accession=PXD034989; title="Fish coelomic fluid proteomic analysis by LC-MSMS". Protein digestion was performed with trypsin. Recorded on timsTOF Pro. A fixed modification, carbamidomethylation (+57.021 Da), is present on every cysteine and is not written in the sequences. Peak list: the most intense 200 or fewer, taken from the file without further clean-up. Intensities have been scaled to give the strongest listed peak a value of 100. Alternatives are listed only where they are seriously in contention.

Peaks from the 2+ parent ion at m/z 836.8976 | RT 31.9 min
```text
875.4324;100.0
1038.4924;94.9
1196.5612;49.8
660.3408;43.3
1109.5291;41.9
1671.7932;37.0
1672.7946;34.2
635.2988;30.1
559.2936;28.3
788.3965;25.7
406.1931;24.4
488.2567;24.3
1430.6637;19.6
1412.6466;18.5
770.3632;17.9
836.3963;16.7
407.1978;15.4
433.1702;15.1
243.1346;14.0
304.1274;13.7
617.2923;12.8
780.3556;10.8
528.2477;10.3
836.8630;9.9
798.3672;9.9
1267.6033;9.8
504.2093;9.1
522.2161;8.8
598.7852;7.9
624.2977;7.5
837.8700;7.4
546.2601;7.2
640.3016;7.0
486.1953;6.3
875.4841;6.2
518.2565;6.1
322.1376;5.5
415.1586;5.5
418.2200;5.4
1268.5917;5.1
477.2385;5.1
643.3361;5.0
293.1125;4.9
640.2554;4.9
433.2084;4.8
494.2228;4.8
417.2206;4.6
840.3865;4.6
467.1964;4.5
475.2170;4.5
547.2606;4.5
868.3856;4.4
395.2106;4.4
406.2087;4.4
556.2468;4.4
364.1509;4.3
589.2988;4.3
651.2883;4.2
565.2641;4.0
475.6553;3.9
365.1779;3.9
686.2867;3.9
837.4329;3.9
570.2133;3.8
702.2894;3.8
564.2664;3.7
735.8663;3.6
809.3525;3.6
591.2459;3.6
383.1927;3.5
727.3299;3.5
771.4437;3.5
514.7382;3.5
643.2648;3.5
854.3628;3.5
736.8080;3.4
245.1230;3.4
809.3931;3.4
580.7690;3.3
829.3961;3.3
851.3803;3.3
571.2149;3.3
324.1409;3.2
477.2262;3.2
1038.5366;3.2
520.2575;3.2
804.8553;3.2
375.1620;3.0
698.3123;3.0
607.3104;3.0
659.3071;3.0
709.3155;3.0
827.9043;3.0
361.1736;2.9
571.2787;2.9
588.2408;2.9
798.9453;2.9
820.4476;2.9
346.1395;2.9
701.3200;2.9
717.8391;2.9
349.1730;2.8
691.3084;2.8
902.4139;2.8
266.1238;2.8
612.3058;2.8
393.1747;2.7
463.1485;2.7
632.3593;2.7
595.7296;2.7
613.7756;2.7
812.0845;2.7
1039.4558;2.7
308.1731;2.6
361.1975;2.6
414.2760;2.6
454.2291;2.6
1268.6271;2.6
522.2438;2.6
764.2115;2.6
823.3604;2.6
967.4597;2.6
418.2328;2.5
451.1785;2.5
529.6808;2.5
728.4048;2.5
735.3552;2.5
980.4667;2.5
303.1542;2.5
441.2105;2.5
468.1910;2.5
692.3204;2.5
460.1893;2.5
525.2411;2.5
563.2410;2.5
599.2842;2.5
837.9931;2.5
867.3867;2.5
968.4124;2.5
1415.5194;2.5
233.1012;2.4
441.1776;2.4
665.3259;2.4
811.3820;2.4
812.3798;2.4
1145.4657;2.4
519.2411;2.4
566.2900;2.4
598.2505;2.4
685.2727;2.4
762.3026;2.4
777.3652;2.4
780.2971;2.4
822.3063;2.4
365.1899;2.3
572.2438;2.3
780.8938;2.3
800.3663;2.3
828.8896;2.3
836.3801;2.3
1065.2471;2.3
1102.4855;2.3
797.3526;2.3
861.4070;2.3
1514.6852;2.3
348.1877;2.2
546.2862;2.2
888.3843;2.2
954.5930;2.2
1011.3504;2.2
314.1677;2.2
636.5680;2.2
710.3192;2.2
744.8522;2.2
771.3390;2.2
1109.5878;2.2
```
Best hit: IEYASAYSQTAAGGQR
Est. probability: 99%
Chemical formula: C71H109N21O26
Intensity explained: 54%
Bonds covered: 12 of 15
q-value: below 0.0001
Protein match: Myeloid-derived growth factor (MYDGF, A0A673YQ06)
Position in protein: 107-122
Precursor neutral mass: 1671.781 Da
Peak labels:
b2	243.1346
internal EY	293.1125
internal YAS-H2O	304.1274
internal YAS	322.1376
internal EYA-H2O	346.1395
internal EYA	364.1509
internal YASA	393.1747
b3	406.1931
y4	417.2206
internal EYAS	451.1785
b4	477.2385
y5	488.2567
b5-H2O	546.2601
b5-H2O 13C	547.2606
y6	559.2936
b5	564.2664
y12²⁺	598.7852
y12²⁺ 13C	599.2842
a6	607.3104
b6-H2O	617.2923
b6	635.2988
y7	660.3408
y15²⁺	780.3556
y8	788.3965
b7	798.3672
b8-H2O	867.3867
y9	875.4324
y10	1038.4924
y11	1109.5291
y12	1196.5612
y13	1267.6033
y14-H2O	1412.6466
y14	1430.6637
parent	1672.7946